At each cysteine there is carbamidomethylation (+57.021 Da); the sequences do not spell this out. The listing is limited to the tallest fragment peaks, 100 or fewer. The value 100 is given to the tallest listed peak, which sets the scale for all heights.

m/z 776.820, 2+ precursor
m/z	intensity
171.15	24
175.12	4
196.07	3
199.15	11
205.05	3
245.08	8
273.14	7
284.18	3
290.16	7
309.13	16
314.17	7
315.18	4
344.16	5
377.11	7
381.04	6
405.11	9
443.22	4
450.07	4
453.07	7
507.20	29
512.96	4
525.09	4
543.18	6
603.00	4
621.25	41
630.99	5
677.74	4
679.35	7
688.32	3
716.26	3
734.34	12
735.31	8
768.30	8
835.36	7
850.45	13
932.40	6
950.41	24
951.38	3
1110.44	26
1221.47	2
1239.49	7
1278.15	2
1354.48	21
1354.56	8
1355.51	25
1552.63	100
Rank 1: VVDECDTLNGCDR, firm
Modifications: only the fixed ones; Formula: C59H97N19O26S2; Cleavages seen: 9 of 12; Observed mass: 1551.625 Da; Order not fixed by the main ion series: G10-D12
Fragment annotation:
171.15 → a2
175.12 → y1
199.15 → b2
245.08 → int DE
314.17 → b3
405.11 → int DEC
443.22 → b4
507.20 → y4
621.25 → y5
677.74 → y11(2+)
734.34 → y6
768.30 → prec-17(2+)
835.36 → y7
932.40 → b8
950.41 → y8
1110.44 → y9
1221.47 → y10-18
1239.49 → y10
1354.48 → y11

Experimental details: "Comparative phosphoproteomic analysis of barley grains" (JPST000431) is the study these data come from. The sample: organism: Hordeum vulgare; material: seed embryo; extract: phosphopeptide enrichment (HAMMOC). The digest was prepared with trypsin. These spectra were measured on TripleTOF 5600.